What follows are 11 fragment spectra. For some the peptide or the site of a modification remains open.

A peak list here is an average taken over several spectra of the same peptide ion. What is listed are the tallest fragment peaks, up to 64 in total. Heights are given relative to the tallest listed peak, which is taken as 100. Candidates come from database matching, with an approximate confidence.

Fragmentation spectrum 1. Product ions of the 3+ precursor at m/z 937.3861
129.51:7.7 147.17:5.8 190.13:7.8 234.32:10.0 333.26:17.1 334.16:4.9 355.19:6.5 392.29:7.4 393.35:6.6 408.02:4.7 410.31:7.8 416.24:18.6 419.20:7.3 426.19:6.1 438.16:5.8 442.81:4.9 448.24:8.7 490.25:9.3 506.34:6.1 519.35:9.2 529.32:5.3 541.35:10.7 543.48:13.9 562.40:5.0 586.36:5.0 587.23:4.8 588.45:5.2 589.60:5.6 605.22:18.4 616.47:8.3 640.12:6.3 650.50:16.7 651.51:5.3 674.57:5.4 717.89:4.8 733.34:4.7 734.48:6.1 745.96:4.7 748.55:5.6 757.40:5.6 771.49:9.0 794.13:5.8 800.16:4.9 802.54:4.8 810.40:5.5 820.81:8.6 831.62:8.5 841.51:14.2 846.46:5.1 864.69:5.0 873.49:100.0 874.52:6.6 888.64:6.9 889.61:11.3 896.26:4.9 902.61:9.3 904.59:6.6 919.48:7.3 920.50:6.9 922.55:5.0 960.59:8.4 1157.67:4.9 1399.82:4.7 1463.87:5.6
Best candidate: VSM(ox)YDEDNNSSDTM(ox)NEDC(cam)KPIVSK
Match confidence: 90%
Other candidates: -
Residues whose order the peaks leave open: V1-Y4, D5-D17, C18-K19, P20-I21
Fragment annotation: 147.17: y1; 234.32: y2; 333.26: y3; 543.48: y5; 831.62: y7; 416.24: y7 2+; 1157.67: y20 2+; 802.54: b14-H2O 2+

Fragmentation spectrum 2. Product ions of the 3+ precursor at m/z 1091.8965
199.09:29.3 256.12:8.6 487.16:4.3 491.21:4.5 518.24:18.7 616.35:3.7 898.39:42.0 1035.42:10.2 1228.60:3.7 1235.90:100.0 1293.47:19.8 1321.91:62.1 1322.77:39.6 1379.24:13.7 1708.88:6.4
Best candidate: VVVGYIGDPAPALTLVAAIN(deam)SSEHPGESQQPR
Match confidence: 85%
Other candidates: -
Residues whose order the peaks leave open: V3-Y5, P9-V16, A17-E23, P25-R32
Fragment annotation: 898.39: y8; 1035.42: y9; 1708.88: y16; 1235.90: y24 2+; 1293.47: y25 2+; 1321.91: y26 2+; 199.09: b2; 518.24: b5; 256.12: y4-H2O 2+ or y4-NH3 2+

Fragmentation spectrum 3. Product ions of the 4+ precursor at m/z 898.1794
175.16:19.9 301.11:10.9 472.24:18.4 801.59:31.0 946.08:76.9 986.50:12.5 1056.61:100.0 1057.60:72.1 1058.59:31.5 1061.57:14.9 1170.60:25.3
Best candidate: YSDGHWHPPVVADEQDGVPM(ox)WNPVLFQLPSR
Match confidence: 45%
Other candidates: YSDGHWHPPVVADEQDGVPMW(ox)NPVLFQLPSR (prob. 10%)
Fragment annotation (best match): 175.16: y1; 472.24: y4; 301.11: y5 2+; 1056.61: y9; 1170.60: y10; 946.08: b17 2+; 986.50: b18-H2O 2+; 1057.60: y9 M+1

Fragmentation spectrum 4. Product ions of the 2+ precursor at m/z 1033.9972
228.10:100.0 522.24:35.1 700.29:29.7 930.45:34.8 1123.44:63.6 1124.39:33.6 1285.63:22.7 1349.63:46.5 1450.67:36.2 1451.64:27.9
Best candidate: VQM(ox)LETIIELDDEVM(ox)EK
Match confidence: 90%
Other candidates: -
Residues whose order the peaks leave open: V1-Q2, M3-E5, E9-E13, V14-K17
Fragment annotation: 522.24: y4; 1123.44: y9; 1349.63: y11; 1450.67: y12; 228.10: b2; 700.29: b6-H2O; 1124.39: y9 M+1; 1451.64: y12 M+1

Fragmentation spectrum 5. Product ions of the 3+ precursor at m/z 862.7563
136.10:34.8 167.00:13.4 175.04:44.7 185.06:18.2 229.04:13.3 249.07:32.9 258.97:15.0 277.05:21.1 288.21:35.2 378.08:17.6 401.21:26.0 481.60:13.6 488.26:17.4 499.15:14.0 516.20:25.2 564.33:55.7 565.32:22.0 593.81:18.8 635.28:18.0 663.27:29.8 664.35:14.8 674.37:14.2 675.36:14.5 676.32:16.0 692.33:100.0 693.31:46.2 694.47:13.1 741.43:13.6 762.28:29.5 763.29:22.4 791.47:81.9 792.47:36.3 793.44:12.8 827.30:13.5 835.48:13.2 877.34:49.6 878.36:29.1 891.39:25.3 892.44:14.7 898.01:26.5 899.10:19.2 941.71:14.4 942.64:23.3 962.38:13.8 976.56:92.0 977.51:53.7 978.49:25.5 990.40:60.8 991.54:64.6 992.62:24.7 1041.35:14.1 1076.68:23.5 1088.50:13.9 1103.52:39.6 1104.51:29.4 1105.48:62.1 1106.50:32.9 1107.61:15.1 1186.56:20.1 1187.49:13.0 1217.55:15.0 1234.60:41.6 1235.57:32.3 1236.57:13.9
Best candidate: YSQHFVDLLTM(ox)EEN(deam)AVQYLLR
Match confidence: 55%
Other candidates: YSQHFVDLLTM(ox)EENAVQ(deam)YLLR (prob. 40%)
Fragment annotation (best match): 175.04: y1; 288.21: y2; 401.21: y3; 564.33: y4; 692.33: y5; 791.47: y6; 977.51: y8; 1106.50: y9; 516.20: b4; 663.27: b5; 762.28: b6; 877.34: b7; 990.40: b8; 1103.52: b9; 676.32: b11 2+; 674.37: y5-H2O; 675.36: y5-NH3; 1088.50: y9-H2O; 1217.55: y10-H2O; 499.15: b4-NH3; 1186.56: b10-H2O; 593.81: b10-H2O 2+; 635.28: a5; 962.38: y16 2+ or a8; 136.10: Y immonium; 565.32: y4 M+1; 664.35: b5 M+1; 693.31: y5 M+1; 792.47: y6 M+1; 878.36: b7 M+1; 978.49: y8 M+1; 1107.61: y9 M+1; 1187.49: b10-H2O M+1

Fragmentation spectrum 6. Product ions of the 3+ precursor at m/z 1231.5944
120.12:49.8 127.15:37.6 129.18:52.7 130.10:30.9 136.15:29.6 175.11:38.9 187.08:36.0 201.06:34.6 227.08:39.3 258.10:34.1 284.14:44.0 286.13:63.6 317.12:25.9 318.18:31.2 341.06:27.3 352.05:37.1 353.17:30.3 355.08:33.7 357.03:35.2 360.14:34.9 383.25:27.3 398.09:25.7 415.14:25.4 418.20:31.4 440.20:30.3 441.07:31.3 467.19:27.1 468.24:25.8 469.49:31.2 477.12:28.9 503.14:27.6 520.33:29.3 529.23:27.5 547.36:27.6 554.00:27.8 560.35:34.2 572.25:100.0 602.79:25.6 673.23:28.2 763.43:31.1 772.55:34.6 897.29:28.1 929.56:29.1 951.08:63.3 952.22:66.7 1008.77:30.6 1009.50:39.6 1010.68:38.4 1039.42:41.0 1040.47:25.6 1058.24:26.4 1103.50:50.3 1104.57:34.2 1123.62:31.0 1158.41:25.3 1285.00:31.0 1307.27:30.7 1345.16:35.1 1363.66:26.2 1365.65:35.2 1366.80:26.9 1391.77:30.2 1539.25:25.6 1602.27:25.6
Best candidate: VWAETFYAM(ox)AENNVM(ox)FEGILLKPSM(ox)VTPGAEAK
Match confidence: 90%
Other candidates: -
Residues whose order the peaks leave open: V1-W2, E4-Y7, M9-K22, P23-M25, P28-G29, A30-K33
Fragment annotation: 418.20: y4; 572.25: y6; 673.23: y7; 772.55: y8; 1103.50: y11; 1363.66: y25 2+; 286.13: b2; 357.03: b3; 897.29: b7; 258.10: a2; 1158.41: a10; 120.12: F immonium; 136.15: Y immonium; 1104.57: y11 M+1

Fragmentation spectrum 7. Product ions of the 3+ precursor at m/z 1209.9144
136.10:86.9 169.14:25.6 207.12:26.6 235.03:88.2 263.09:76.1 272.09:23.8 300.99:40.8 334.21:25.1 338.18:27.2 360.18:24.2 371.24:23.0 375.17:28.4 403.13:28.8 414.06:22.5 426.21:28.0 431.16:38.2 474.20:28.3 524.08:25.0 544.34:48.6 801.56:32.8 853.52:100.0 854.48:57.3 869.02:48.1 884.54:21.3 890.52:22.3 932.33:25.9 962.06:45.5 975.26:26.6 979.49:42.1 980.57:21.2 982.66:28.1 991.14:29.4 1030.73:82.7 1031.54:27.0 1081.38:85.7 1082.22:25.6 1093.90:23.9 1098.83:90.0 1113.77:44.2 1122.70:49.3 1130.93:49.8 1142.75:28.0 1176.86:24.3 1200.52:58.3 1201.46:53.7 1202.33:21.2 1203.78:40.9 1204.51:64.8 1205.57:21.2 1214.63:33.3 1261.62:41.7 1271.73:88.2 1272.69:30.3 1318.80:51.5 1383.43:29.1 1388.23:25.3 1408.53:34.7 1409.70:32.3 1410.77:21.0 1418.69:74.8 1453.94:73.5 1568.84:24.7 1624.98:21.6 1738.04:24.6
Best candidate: VYASANDAAENNFVTHWLN(deam)THASMEPIVIAANR
Match confidence: 85%
Other candidates: VYASANDAAENN(deam)FVTHWLNTHASMEPIVIAANR (prob. 10%)
Residues whose order the peaks leave open: S4-A5, N6-D7, N12-F13, T15-W17, N19-H21, P26-V28, A31-R33
Fragment annotation (best match): 360.18: y3; 431.16: y4; 544.34: y5; 853.52: y8; 982.66: y9; 1113.77: y10; 1200.52: y11; 1271.73: y12; 1624.98: y15; 1738.04: y16; 1081.38: y19 2+; 1130.93: y20 2+; 1261.62: y22 2+; 1318.80: y23 2+; 1383.43: y24 2+; 1418.69: y25 2+; 1453.94: y26 2+; 1568.84: y28 2+; 1098.83: y30 3+; 1176.86: y32 3+; 263.09: b2; 334.21: b3; 1214.63: b22 2+; 1388.23: b25 2+; 272.09: y2-NH3; 403.13: b4-H2O; 474.20: b5-H2O; 235.03: a2; 136.10: Y immonium; 854.48: y8 M+1; 1201.46: y11 M+1; 1272.69: y12 M+1

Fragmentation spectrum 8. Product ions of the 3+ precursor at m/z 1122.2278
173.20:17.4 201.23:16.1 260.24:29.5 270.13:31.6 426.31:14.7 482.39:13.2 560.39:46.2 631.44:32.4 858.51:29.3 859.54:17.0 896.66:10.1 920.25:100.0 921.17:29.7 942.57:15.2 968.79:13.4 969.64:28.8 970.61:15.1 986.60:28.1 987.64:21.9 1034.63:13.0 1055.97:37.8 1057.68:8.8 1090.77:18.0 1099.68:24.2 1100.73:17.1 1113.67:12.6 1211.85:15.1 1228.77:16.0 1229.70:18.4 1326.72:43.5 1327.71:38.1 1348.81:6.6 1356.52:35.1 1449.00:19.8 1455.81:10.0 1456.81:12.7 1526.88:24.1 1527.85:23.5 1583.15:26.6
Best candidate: VTPGDALSMNRPSEAPPTSVEELQNLAGGADIK
Match confidence: 90%
Other candidates: -
Residues whose order the peaks leave open: V1-T2, P3-A6, S8-S13, P16-S19, V20-E21, N25-L26, G28-D31, I32-K33
Fragment annotation: 260.24: y2; 560.39: y6; 631.44: y7; 858.51: y9; 986.60: y10; 1099.68: y11; 1228.77: y12; 1456.81: y14; 920.25: y18 2+; 1356.52: y26 2+; 942.57: y27 3+; 1583.15: y31 2+; 1055.97: y31 3+; 201.23: b2; 1326.72: b13; 1455.81: b14; 173.20: a2; 270.13: a3; 969.64: y10-NH3 or b10-NH3; 1526.88: b15 or y15-NH3; 859.54: y9 M+1; 987.64: y10 M+1; 1100.73: y11 M+1; 1327.71: b13 M+1

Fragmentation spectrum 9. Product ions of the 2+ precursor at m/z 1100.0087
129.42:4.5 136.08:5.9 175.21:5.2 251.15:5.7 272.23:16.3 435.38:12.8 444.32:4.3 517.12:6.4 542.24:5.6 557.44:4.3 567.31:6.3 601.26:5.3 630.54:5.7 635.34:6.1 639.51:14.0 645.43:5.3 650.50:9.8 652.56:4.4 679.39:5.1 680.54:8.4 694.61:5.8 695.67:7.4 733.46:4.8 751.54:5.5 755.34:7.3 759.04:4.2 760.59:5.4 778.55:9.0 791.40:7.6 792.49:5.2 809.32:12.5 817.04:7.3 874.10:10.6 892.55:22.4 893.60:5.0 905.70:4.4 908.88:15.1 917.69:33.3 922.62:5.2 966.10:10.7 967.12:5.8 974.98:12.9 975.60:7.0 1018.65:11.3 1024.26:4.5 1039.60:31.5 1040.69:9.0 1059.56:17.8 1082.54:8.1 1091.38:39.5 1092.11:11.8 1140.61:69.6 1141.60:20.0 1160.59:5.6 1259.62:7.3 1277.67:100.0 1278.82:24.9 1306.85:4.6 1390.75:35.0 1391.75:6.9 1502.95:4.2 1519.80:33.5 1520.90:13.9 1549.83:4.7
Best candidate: YSN(deam)SNIEIHTFNQSQYPR
Match confidence: 65%
Other candidates: YSNSN(deam)IEIHTFNQSQYPR (prob. 30%)
Fragment annotation (best match): 175.21: y1; 272.23: y2; 435.38: y3; 650.50: y5; 778.55: y6; 892.55: y7; 1039.60: y8; 1140.61: y9; 1277.67: y10; 639.51: y10 2+; 1390.75: y11; 1519.80: y12; 817.04: y13 2+; 917.69: y15 2+; 974.98: y16 2+; 1018.65: y17 2+; 251.15: b2; 567.31: b5; 680.54: b6; 809.32: b7; 922.62: b8; 1059.56: b9; 1160.59: b10; 1549.83: b13; 1259.62: y10-H2O; 751.54: y12-H2O 2+; 966.10: y16-H2O 2+; 791.40: b7-H2O; 874.10: y14 2+ or b15-H2O 2+; 1091.38: precursor-H2O 2+; 893.60: y7 M+1; 1040.69: y8 M+1; 1141.60: y9 M+1; 1278.82: y10 M+1; 1391.75: y11 M+1; 1520.90: y12 M+1

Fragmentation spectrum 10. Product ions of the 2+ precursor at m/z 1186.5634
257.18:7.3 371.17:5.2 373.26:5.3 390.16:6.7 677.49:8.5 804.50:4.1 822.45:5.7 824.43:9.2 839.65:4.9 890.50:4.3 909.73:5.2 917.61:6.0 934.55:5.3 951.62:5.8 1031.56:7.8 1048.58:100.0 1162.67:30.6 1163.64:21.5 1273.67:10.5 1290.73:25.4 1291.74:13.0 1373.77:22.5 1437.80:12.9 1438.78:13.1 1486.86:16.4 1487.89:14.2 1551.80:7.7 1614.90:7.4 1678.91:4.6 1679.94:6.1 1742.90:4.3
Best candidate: YVATMQQLM(ox)QNPQFVAMAER
Match confidence: 85%
Other candidates: -
Residues whose order the peaks leave open: Y1-Q7, Q13-R20
Fragment annotation: 951.62: y8; 1048.58: y9; 1162.67: y10; 1290.73: y11; 1437.80: y12; 822.45: b7; 934.55: y8-NH3; 1031.56: y9-NH3; 1273.67: y11-NH3; 677.49: b6-NH3; 804.50: b7-H2O; 917.61: b8-H2O; 1679.94: b14-NH3; 1163.64: y10 M+1; 1291.74: y11 M+1; 1438.78: y12 M+1

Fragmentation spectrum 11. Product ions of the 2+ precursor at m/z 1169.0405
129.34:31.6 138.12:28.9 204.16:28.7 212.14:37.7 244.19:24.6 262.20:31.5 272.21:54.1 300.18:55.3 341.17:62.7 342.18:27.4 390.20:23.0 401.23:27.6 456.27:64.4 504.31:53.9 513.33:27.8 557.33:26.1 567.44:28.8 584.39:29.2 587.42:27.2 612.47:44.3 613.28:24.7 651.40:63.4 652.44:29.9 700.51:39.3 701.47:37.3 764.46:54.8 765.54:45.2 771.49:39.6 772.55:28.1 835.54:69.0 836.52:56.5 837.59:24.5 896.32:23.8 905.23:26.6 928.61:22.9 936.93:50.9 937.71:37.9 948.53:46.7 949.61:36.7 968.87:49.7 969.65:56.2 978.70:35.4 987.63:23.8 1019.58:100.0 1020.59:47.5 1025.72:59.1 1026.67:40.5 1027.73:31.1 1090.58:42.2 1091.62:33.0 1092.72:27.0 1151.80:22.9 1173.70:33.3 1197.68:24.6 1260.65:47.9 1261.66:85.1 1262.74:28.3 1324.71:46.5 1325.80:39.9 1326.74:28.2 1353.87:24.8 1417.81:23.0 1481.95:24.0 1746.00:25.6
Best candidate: WLTPN(deam)EDGVSM(ox)AALALM(ox)NQDK
Match confidence: 95%
Other candidates: -
Residues whose order the peaks leave open: W1-L2, P4-V9, S10-M11, D20-K21
Fragment annotation: 262.20: y2; 390.20: y3; 504.31: y4; 651.40: y5; 764.46: y6; 835.54: y7; 948.53: y8; 1019.58: y9; 1090.58: y10; 1324.71: y12; 968.87: y18 2+; 300.18: b2; 401.23: b3; 244.19: y2-H2O; 896.32: b8-H2O; 272.21: a2; 652.44: y5 M+1; 1020.59: y9 M+1; 1091.62: y10 M+1; 1325.80: y12 M+1

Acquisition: Source species: Zea mays. Fragmentation | HCD. MS2 resolution: low (0.5 m/z tolerance).